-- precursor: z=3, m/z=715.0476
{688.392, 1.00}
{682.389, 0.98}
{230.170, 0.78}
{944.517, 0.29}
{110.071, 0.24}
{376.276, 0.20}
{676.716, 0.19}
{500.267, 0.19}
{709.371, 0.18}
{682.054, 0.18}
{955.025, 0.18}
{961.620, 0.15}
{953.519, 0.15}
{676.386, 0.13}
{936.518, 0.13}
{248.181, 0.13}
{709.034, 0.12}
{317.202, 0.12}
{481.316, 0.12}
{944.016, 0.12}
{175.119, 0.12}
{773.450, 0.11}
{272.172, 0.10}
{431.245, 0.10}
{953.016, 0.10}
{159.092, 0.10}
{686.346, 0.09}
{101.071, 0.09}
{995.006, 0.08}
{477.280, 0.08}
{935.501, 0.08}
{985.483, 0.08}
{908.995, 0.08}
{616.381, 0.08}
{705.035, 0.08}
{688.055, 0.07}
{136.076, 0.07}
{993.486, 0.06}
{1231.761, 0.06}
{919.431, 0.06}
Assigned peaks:
376.276	y1
961.620	y5
481.316	y5++
1231.761	y8
616.381	y8++
773.450	y10++
317.202	b1
431.245	b2
500.267	b3-H3PO4
686.346	b4-H3PO4
682.389	precursor-H3PO4+++
709.371	precursor-NH3+++
101.071	imm(Q)
159.092	imm(W)
230.170	intact tag
Ranked matches:
1. (tmt)-SNS(ph)WQGNVGGNK(tmt)K(tmt) (99%)
Modified residues: a TMT 6/10/11-plex tag on the N-terminus, phosphorylation on S3, a TMT 6/10/11-plex tag on K12 and a TMT 6/10/11-plex tag on K13
Formula: C81[13C]12H151N23[15N]3O29P
Precursor mass error: +0.8 ppm
Bonds covered: 6 of 12
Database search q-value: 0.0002
Residues whose order the peaks leave open: W4-Q5, G6-V8, G9-K12

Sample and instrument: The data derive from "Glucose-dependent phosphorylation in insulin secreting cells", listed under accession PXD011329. The analysed material came from Rattus norvegicus. Sample conditions: strain: INS-1E; material: cell lysate; medium: Krebs-Ringer bicarbonate HEPES buffer; extract: TiO2 phosphopeptide-enriched; multiplexed conditions: high glucose 16.7 mM and low glucose 2.5 mM at 5, 30 and 60 min. Proteolysis was carried out with trypsin. Measurements were performed with LTQ Orbitrap Elite as the instrument.